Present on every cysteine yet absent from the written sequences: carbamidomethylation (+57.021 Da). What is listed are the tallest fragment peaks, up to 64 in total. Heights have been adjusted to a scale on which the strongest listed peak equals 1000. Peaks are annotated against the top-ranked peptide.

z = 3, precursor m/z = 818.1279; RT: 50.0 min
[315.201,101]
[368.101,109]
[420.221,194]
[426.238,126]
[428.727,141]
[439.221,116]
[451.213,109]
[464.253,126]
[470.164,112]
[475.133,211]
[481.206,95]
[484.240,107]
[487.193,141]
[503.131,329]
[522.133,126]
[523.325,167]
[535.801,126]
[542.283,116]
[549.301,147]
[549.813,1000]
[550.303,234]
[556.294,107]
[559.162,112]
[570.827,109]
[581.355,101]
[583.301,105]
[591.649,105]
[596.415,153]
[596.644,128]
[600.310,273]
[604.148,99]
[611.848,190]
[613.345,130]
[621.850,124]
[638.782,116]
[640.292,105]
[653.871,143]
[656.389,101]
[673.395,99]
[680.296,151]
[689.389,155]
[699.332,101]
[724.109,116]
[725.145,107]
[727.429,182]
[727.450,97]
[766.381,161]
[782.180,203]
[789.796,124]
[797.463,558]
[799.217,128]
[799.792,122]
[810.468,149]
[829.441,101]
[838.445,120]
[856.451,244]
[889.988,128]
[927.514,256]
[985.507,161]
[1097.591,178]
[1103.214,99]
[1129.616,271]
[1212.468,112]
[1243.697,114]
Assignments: 315.201 [y3]; 426.238 [y4-H2O]; 464.253 [y9²⁺]; 556.294 [y11-H2O²⁺]; 613.345 [y12-NH3²⁺]; 621.850 [y12²⁺]; 656.389 [y6]; 727.429 [y7]; 838.445 [b9-H2O]; 856.451 [b9]; 927.514 [y9]; 1097.591 [b12]; 1129.616 [y11]
Best hit: TALQNAASVAGLLITTEAAIVEAPK
ID confidence: 90%
Mods: none; Calculated monoisotopic mass: 2451.3585 Da; Observed mass: 2451.362 Da; Order taken from the database: T1-V9, A10-L12, E17-A18, I20-E22, A23-K25

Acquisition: The biological material was derived from Caulobacter vibrioides NA1000. Conditions of this sample: strain: NA1000; material: whole cells. Digestion enzyme: trypsin. Spectrometer: timsTOF Pro.